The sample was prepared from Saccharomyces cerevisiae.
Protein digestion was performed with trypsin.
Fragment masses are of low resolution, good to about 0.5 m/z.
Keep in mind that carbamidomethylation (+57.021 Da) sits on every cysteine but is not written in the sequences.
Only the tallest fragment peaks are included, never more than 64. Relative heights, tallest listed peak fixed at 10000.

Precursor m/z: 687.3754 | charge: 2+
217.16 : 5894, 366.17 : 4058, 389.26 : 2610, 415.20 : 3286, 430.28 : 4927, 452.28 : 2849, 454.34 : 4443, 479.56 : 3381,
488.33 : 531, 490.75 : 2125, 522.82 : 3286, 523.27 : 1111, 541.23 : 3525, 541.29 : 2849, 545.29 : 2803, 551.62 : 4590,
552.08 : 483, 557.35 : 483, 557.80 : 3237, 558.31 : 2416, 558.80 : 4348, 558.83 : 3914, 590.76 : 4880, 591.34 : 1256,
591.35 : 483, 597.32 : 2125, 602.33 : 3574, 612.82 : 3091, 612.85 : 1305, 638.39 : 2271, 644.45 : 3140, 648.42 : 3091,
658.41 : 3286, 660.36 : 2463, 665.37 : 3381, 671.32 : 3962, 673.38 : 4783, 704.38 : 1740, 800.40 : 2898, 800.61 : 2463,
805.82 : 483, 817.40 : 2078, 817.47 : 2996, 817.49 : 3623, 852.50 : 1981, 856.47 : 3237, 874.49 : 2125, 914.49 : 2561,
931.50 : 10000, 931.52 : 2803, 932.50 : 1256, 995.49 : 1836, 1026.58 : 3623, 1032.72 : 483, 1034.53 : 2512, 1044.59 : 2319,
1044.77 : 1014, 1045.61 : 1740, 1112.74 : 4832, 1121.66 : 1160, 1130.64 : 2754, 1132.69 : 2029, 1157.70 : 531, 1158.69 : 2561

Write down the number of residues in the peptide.
13 amino acid residues.

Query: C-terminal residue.
T, threonine.

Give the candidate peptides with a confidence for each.
FLQNSNLGGIIPT
ID confidence: almost certain, 99%
Also possible: none

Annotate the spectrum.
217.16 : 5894 y2, 366.17 : 4058 ?, 389.26 : 2610 b3, 415.20 : 3286 ?, 430.28 : 4927 ?, 452.28 : 2849 ?, 454.34 : 4443 ?, 479.56 : 3381 ?,
488.33 : 531 ?, 490.75 : 2125 ?, 522.82 : 3286 ?, 523.27 : 1111 ?, 541.23 : 3525 ?, 541.29 : 2849 ?, 545.29 : 2803 ?, 551.62 : 4590 ?,
552.08 : 483 ?, 557.35 : 483 y6, 557.80 : 3237 ?, 558.31 : 2416 ?, 558.80 : 4348 ?, 558.83 : 3914 ?, 590.76 : 4880 ?, 591.34 : 1256 ?,
591.35 : 483 ?, 597.32 : 2125 ?, 602.33 : 3574 ?, 612.82 : 3091 ?, 612.85 : 1305 ?, 638.39 : 2271 ?, 644.45 : 3140 ?, 648.42 : 3091 ?,
658.41 : 3286 ?, 660.36 : 2463 ?, 665.37 : 3381 ?, 671.32 : 3962 ?, 673.38 : 4783 ?, 704.38 : 1740 b6, 800.40 : 2898 b7-NH3, 800.61 : 2463 ?,
805.82 : 483 ?, 817.40 : 2078 ?, 817.47 : 2996 ?, 817.49 : 3623 b7, 852.50 : 1981 ?, 856.47 : 3237 b8-H2O, 874.49 : 2125 b8, 914.49 : 2561 b9-NH3,
931.50 : 10000 b9, 931.52 : 2803 ?, 932.50 : 1256 ?, 995.49 : 1836 ?, 1026.58 : 3623 b10-H2O, 1032.72 : 483 ?, 1034.53 : 2512 ?, 1044.59 : 2319 b10,
1044.77 : 1014 ?, 1045.61 : 1740 ?, 1112.74 : 4832 ?, 1121.66 : 1160 ?, 1130.64 : 2754 ?, 1132.69 : 2029 ?, 1157.70 : 531 b11, 1158.69 : 2561 ?

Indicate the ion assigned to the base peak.
Ion b9 is the peak at m/z 931.50: the first 9 residues (FLQNSNLGG), charge 1+.

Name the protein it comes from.
Transposon Ty1-DR6 Gag polyprotein (TY1A-DR6, P0CX70), residues 191 to 203 (other genes whose proteins hold it: 45).